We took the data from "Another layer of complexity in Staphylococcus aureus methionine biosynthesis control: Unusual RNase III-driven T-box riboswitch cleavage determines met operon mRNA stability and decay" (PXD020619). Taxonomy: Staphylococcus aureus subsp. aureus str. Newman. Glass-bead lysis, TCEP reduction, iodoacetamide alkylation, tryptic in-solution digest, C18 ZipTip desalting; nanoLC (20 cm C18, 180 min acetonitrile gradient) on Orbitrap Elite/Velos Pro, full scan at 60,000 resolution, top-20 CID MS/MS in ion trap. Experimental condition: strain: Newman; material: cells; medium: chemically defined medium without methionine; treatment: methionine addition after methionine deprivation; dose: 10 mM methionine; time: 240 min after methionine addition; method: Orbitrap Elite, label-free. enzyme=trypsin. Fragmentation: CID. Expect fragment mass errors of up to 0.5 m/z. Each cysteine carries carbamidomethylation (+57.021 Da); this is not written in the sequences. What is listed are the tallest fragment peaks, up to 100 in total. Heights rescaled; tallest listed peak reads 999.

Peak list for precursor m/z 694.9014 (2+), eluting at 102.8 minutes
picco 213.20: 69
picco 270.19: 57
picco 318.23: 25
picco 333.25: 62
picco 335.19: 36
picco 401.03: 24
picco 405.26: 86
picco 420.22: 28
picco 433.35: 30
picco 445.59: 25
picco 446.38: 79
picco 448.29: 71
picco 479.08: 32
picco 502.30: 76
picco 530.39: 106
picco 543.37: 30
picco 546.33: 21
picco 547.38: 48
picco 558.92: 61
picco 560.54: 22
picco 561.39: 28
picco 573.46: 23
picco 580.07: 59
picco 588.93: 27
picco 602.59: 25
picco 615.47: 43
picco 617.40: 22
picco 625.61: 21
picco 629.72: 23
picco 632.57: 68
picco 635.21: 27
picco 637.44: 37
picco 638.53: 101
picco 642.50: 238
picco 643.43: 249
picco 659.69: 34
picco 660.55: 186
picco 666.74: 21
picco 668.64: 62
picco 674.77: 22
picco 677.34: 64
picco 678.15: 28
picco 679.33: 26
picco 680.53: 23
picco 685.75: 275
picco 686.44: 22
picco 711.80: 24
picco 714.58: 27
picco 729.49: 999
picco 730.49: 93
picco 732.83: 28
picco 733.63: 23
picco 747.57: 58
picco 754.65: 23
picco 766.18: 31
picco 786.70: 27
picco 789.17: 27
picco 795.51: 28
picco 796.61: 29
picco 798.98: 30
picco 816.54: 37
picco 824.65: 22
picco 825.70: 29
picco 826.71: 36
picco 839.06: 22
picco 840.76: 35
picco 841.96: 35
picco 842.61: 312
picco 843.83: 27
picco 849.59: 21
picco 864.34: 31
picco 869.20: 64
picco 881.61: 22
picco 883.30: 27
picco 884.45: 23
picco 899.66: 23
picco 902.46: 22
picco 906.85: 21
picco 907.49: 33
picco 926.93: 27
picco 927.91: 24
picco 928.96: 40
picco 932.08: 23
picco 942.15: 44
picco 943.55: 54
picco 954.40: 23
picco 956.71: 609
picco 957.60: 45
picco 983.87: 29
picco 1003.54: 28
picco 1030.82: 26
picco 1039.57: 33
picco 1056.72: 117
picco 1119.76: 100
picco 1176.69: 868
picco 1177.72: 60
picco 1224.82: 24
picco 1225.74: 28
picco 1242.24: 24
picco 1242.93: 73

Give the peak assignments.
333.25 = y2 | 446.38 = y3 | 642.50 = y5 | 729.49 = y6 | 842.61 = y7 | 956.71 = y8 | 1119.76 = y9 | 1176.69 = y10 | 638.53 = y11++ | 213.20 = b2 | 270.19 = b3 | 433.35 = b4 | 547.38 = b5 | 660.55 = b6 | 747.57 = b7 | 943.55 = b9 | 1056.72 = b10 | 824.65 = y7-H2O | 530.39 = b5-NH3 | 643.43 = b6-NH3 | 1224.82 = b11-H2O | 1225.74 = b11-NH3 | 405.26 = a4 | 685.75 = precursor-H2O++ | 957.60 = y8 isotope | 1177.72 = y10 isotope

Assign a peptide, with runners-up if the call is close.
LVGYNISPVLWK (99%)

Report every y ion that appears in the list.
y2, y3, y5, y6, y7, y8, y9, y10 and y11.

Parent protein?
DNA topoisomerase 1 (topA, Q06AK7), residues 145 to 156; the same sequence is also encoded elsewhere (other genes: 2).

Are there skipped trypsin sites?
Zero.